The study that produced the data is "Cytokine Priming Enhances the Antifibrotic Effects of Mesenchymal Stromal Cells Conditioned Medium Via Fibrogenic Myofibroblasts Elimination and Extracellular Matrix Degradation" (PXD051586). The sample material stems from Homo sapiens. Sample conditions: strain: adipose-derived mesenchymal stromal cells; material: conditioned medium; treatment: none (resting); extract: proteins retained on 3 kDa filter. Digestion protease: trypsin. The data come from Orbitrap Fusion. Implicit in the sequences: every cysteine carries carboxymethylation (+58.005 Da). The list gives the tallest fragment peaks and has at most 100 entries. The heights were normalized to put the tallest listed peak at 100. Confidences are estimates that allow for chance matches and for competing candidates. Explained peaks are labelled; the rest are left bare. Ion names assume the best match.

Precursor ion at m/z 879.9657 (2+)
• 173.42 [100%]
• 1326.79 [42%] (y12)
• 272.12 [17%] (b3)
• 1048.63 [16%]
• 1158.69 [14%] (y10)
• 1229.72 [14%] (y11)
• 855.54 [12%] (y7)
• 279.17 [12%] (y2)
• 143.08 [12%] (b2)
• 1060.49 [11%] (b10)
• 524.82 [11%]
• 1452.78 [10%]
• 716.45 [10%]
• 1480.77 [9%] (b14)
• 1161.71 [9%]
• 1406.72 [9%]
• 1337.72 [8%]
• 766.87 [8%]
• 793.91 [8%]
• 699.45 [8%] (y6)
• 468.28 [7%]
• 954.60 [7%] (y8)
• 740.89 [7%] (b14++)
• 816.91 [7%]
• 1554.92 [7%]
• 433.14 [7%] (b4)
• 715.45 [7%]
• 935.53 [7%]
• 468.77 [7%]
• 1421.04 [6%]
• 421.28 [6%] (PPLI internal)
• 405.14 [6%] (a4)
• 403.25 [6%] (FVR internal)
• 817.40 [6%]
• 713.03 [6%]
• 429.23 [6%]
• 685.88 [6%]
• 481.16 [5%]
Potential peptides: {"AAECPAGFVRPPLIIF": 0.99}
PTMs: only the fixed ones
Chemical formula: C83H127N19O21S
Precursor mass error: -0.3 ppm
Explained intensity: 42%
Bonds covered: 9 of 15
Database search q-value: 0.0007
Specificity: one end was not made by the enzyme
Order taken from the database: G7-F8, P11-I14, I15-F16